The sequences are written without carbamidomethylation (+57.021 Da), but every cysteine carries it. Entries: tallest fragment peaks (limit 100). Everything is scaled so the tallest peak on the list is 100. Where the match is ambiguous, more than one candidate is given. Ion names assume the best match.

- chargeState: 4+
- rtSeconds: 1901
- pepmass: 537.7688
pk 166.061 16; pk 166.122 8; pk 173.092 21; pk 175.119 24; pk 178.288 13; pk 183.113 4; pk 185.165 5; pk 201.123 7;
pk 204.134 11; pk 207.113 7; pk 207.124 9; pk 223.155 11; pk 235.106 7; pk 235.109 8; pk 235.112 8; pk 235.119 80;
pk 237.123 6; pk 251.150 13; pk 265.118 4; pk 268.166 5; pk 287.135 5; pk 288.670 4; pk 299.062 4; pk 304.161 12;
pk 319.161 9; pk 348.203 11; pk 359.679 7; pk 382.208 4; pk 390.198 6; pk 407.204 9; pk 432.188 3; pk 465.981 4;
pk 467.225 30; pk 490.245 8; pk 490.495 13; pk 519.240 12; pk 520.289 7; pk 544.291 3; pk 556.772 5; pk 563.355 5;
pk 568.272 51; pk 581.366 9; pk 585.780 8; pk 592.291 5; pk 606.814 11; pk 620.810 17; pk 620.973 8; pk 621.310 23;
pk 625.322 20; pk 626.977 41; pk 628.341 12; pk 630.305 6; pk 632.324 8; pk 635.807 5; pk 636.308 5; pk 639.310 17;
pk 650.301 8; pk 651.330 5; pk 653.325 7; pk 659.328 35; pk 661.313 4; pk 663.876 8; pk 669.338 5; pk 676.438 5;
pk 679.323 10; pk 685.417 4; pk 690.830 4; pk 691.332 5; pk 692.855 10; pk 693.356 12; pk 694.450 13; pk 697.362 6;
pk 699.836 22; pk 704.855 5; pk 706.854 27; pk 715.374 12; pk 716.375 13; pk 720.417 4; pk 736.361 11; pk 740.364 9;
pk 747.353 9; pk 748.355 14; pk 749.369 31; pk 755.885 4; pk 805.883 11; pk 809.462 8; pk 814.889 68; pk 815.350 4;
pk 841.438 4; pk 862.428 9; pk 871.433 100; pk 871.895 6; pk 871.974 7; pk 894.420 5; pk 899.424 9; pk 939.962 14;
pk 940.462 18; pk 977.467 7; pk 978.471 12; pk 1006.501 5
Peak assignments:
mz,ion
173.092,b2
175.119,y1
207.124,int PH-CO
223.155,int HI-CO
235.119,int PH
237.123,int TY-CO
251.150,int HI
265.118,int TY
287.135,y2-NH3
304.161,y2
348.203,int PHI
359.679,y6-H2O²⁺
407.204,b4
467.225,y3
520.289,b5
568.272,y4
585.780,y9²⁺
625.322,b11²⁺
626.977,y15³⁺
639.310,y5
650.301,y10²⁺
651.330,b6
659.328,y16³⁺
690.830,y11-H2O²⁺
691.332,y11-H2O²⁺ isotope
699.836,y11²⁺
706.854,b12²⁺
736.361,y6
740.364,y12-H2O²⁺
749.369,y12²⁺
805.883,y13-H2O²⁺
814.889,y13²⁺
862.428,y14-H2O²⁺
871.433,y14²⁺
899.424,y7
939.962,y15²⁺
940.462,y15²⁺ isotope
978.471,b17-H2O²⁺
Match: TAPHIMVVERDYPATYER [secure]
Molecular formula: C95H146N26O29S
Mass error: -0.4 ppm
Explained intensity: 62%
Bonds covered: 15 of 17
Organism: Escherichia coli
Observed mass: 2147.046 Da
Order taken from the database: T1-A2, R10-D11

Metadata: Material from Escherichia coli was analysed. Sample conditions: run type: fraction series; strain: K12; material: affinity pull-down eluate from cell lysate; genotype: SPA-tagged yacL; treatment: anti-FLAG pull-down, bait YacL; extract: sulfo-SDA crosslinked tryptic peptides, peptide size exclusion fraction; fraction: SEC fraction 09. The peptides result from digestion with trypsin. The mass spectrometer was Orbitrap Fusion Lumos.